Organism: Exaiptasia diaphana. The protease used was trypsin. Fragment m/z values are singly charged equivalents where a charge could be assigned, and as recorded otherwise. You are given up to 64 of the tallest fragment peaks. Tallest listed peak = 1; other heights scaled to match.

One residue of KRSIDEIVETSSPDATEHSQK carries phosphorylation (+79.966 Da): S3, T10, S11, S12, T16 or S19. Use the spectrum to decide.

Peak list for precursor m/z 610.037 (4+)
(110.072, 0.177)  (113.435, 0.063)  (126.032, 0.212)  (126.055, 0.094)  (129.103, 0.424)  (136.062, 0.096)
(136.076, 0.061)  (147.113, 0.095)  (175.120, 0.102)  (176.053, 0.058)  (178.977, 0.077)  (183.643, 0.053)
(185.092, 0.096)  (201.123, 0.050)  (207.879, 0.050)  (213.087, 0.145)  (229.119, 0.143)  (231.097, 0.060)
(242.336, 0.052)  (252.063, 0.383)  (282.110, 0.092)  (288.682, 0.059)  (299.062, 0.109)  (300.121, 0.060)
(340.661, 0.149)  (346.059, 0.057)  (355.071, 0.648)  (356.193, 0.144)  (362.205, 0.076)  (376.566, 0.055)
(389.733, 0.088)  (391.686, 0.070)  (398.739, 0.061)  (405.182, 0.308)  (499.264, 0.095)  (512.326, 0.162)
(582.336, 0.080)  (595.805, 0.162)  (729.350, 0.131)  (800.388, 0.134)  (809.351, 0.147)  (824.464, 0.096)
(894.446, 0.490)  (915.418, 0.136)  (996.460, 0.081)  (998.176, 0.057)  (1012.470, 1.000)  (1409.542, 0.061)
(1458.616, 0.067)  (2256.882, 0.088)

site: S3 | peptide: KRS(ph)IDEIVETSSPDATEHSQK. A modification at S3 accounts for b5^2 at 340.661, b6^2 at 405.182 and b6 at 809.351, whereas one at T10 does not. There is a fit between b5^2 at 340.661, b6^2 at 405.182 and b6 at 809.351 and S3, and none between b5^2 at 340.661, b6^2 at 405.182 and b6 at 809.351 and S11. The assignment to S3 agrees with b5^2 at 340.661, b6^2 at 405.182 and b6 at 809.351, while the assignment to S12 does not.

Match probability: 99%
Peak assignments: 110.07 [Imm-H], 129.10 [y1-H2O], 147.11 [y1], 282.11 [internal SPD-H2O], 300.12 [internal SPD], 340.66 [b5^2], 356.19 [b6-H3PO4^2], 362.21 [y3], 405.18 [b6^2], 499.26 [y4], 582.34 [b5-H3PO4], 729.35 [y6], 800.39 [y7], 809.35 [b6], 824.46 [b7-H3PO4], 915.42 [y8], 1012.47 [y9]